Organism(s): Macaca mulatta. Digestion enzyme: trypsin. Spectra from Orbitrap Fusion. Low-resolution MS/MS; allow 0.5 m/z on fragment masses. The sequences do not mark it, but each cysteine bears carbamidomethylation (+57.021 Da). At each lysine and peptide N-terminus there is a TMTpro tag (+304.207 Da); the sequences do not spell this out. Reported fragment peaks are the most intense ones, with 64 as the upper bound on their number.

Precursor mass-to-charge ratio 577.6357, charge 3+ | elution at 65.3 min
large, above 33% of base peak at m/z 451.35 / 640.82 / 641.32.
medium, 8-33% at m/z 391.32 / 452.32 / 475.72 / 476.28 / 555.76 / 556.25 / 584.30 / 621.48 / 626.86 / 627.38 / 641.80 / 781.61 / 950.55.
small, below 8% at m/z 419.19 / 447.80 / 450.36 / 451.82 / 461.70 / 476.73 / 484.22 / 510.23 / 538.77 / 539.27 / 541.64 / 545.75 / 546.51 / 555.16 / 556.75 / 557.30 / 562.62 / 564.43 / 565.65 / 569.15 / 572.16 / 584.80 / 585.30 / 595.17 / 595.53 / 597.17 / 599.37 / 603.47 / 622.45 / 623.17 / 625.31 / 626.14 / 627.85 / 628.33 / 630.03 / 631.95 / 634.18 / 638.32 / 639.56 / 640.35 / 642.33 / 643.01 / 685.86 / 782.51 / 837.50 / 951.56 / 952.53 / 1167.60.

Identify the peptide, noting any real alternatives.
CCPDICGIK 99%

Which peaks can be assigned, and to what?
391.32 -> y4++, 451.35 -> y1, 475.72 -> b5++, 546.51 -> y2-H2O, 555.76 -> b6++, 564.43 -> y2, 584.30 -> b7++, 603.47 -> y3-H2O, 621.48 -> y3, 622.45 -> y3 iso1, 625.31 -> b2, 626.14 -> b2 iso1, 640.82 -> b8++, 781.61 -> y4, 782.51 -> y4 iso1, 837.50 -> b4, 950.55 -> b5, 951.56 -> b5 iso1, 1167.60 -> b7

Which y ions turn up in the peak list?
y1, y2, y3 and y4.